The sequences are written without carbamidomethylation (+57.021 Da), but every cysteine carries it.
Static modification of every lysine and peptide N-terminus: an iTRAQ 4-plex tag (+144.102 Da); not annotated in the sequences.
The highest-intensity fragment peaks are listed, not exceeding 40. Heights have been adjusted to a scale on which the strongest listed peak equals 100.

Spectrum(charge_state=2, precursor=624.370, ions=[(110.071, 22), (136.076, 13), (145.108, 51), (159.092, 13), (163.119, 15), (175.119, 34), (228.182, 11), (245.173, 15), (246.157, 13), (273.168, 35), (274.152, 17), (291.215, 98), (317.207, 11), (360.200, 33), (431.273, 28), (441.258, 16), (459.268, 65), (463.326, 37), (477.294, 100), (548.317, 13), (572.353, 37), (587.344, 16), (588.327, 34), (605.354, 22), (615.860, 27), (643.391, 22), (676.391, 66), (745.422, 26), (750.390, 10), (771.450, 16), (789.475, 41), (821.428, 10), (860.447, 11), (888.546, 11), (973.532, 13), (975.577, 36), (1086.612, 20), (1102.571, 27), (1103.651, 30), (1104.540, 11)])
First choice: QSVIAQWK - very strong, 99%
Theoretical neutral mass: 1246.7277 Da
Matched intensity: 69%
Source protein: Fatty-acid amide hydrolase 1 (Faah, O08914)
Position in protein: 456-463
Taxon: Mus musculus
Neutral mass: 1246.725 Da
Order not fixed by the main ion series: none
Assignments: 291.215 (y1), 477.294 (y2), 605.354 (y3), 676.391 (y4), 789.475 (y5), 888.546 (y6), 975.577 (y7), 273.168 (b1), 360.200 (b2), 459.268 (b3), 572.353 (b4), 643.391 (b5), 771.450 (b6), 587.344 (y3-H2O), 588.327 (y3-NH3), 441.258 (b3-H2O), 245.173 (a1), 431.273 (a3), 615.860 (parent-NH3 2+), 159.092 (imm W), 145.108 (whole tag)

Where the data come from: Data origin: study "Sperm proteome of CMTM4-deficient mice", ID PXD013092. The analysed material came from Mus musculus. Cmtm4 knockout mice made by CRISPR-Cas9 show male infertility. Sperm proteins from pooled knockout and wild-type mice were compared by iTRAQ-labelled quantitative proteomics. The peptides come from proteins digested with trypsin. The experiment used Q Exactive as its mass spectrometer.